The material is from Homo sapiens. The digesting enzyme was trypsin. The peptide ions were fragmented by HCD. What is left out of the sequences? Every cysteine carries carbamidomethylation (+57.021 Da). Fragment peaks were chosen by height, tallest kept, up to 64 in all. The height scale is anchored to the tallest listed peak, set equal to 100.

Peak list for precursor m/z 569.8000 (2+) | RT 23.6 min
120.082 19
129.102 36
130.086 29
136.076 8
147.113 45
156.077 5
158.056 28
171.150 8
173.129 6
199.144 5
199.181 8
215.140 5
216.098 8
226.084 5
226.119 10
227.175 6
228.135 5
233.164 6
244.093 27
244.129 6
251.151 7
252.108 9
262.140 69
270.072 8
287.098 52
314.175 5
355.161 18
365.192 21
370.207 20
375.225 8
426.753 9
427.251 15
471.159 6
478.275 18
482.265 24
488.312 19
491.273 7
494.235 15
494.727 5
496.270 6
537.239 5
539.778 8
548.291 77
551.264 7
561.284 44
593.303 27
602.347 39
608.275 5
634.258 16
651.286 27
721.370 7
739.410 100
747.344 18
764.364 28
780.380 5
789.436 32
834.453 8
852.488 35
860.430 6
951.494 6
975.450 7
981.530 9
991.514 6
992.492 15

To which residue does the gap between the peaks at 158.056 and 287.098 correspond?
The residue matching the gap of 129.042 is glutamate (E), residue mass 129.043.

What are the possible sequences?
[+43.0058]-NELHNLLDK
Match confidence: 99%
Other contenders: n/a

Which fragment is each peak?
129.102: y1-H2O
130.086: y1-NH3
147.113: y1
158.056: b1
199.181: int LL-CO
227.175: int LL
228.135: int NL
244.129: y2-H2O
251.151: int LH
252.108: int HN
262.140: y2
270.072: b2-NH3
287.098: b2
365.192: int LHN
370.207: y6++
375.225: y3
426.753: y7++
478.275: int LHNL
482.265: y8-H2O++
488.312: y4
491.273: y8++
494.235: int ELHN
537.239: b4
561.284: precursor-NH3++
602.347: y5
634.258: b5-NH3
651.286: b5
739.410: y6
747.344: b6-NH3
764.364: b6
852.488: y7
860.430: b7-NH3
975.450: b8-NH3
981.530: y8
992.492: b8

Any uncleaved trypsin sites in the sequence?
There are none.

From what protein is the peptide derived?
ADP-ribosylation factor-like protein 8A (ARL8A, Q96BM9), residues 109 to 117 (shared; other genes: 1).